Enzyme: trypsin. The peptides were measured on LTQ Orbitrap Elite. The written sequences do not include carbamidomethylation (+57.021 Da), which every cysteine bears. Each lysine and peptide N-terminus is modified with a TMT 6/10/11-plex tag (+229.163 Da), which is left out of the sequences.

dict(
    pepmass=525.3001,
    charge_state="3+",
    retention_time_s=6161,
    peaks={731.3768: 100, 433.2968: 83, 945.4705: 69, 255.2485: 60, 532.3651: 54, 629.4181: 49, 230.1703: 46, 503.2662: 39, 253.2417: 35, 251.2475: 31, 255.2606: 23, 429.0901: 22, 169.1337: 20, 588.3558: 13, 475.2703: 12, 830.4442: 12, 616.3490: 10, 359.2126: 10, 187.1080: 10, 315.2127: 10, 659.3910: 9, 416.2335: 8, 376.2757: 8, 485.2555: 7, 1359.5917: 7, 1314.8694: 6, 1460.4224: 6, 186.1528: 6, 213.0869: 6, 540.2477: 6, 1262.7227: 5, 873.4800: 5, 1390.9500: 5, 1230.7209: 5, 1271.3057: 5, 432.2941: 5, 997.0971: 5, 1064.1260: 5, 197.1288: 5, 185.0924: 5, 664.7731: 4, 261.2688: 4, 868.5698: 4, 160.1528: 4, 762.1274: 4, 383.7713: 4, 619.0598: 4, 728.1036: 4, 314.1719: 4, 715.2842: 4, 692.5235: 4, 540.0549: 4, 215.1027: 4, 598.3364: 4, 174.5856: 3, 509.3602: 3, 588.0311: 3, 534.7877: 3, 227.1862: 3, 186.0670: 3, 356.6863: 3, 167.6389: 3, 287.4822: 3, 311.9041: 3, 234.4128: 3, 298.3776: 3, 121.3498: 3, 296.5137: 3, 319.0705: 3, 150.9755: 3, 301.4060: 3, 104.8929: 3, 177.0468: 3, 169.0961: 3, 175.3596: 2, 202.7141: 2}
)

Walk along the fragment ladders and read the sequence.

Since the precursor at m/z 525.3001 has charge 3+, its neutral mass is 1572.878 Da.

y series, C-terminal residue first, counted from water plus a proton (19.018):
y1 376.2757: +357.2579 = K(+229.16)
y2 433.2968: +57.0211 = G
y3 532.3651: +99.0683 = V
y4 629.4181: +97.0530 = P
Step from the last y ion to MH+: 944.47 = a gap, left open

From the N-terminus, the b series, with one proton (1.007) as its origin:
b1 359.2126: +358.2053 = E with the terminal +229.16
b2 416.2335: +57.0209 = G
b3 503.2662: +87.0327 = S
b4 616.3490: +113.0828 = L/I
b5 731.3768: +115.0278 = D
b6 830.4442: +99.0674 = V
b7 945.4705: +115.0263 = D

Record: peptide EGSIDVDPVGK, matched; mass 1572.876 Da, calculated. Note that the steps do not separate L from I.

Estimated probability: 0.99
Matched peaks: 376.2757 y1; 433.2968 y2; 532.3651 y3; 629.4181 y4; 315.2127 y4²⁺; 359.2126 b1; 416.2335 b2; 503.2662 b3; 616.3490 b4; 731.3768 b5; 830.4442 b6; 945.4705 b7; 485.2555 b3-H2O; 598.3364 b4-H2O; 475.2703 a3; 588.3558 a4; 169.1337 int(PV-CO); 185.0924 int(DP-CO); 187.1080 int(DV-CO); 197.1288 int(PV); 213.0869 int(DP); 215.1027 int(DV); 230.1703 intact tag